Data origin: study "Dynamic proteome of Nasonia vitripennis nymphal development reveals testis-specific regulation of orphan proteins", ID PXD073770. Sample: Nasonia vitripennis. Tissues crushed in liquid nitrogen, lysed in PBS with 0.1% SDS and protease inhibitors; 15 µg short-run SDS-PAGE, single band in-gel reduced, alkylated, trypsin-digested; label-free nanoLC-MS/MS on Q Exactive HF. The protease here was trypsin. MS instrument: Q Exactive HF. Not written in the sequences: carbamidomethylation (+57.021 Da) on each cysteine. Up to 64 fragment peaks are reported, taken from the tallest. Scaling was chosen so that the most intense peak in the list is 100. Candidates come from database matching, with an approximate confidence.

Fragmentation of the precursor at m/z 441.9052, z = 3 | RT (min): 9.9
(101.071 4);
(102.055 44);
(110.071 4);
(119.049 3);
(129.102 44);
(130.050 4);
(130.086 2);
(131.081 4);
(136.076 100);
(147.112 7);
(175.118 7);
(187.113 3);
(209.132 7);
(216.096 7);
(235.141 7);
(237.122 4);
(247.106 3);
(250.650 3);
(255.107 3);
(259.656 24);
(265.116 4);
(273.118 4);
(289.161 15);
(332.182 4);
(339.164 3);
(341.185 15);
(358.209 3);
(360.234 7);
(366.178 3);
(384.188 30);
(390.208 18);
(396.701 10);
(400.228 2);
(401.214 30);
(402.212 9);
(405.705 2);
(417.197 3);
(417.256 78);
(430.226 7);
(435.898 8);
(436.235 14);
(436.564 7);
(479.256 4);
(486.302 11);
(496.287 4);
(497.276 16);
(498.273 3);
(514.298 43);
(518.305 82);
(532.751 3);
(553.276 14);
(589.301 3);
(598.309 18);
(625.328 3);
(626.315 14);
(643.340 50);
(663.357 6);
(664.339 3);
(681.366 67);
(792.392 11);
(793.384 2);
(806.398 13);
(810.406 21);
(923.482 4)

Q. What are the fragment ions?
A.
immonium Q: 101.07
immonium E: 102.06
y1-H2O: 129.10
y1-NH3: 130.09
immonium Y: 136.08
y1: 147.11
y4^2: 209.13
SQ internal: 216.10
YT-CO internal: 237.12
YT-H2O internal: 247.11
y5-H2O^2: 250.65
GSQ-H2O internal: 255.11
y5^2: 259.66
YT internal: 265.12
GSQ internal: 273.12
y6-H2O^2: 332.18
y6^2: 341.19
y3: 360.23
b4-NH3: 384.19
y7-H2O^2: 396.70
y4-NH3: 400.23
b4: 401.21
y7^2: 405.71
y4: 417.26
p-H2O^3: 435.90
a5: 486.30
b5-H2O: 496.29
b5-NH3: 497.28
b5: 514.30
y5: 518.31
b11^2: 589.30
y11^2: 598.31
b6-H2O: 625.33
b6-NH3: 626.32
b6: 643.34
y6-H2O: 663.36
y6-NH3: 664.34
y6: 681.37
y7-H2O: 792.39
y7-NH3: 793.38
b7: 806.40
y7: 810.41
y8: 923.48

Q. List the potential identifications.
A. KGSQIEYTGGRK - very high

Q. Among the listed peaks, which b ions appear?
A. b4, b5, b6, b7 and b11.

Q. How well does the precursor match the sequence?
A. Calculation gives m/z 441.9054, hence an error of -0.4 ppm.

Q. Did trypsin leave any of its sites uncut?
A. It contains 2, located after K1 and R11.

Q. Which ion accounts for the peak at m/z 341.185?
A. m/z 341.185 is due to y6^2, that is, the last 6 residues (YTGGRK), charge 2+.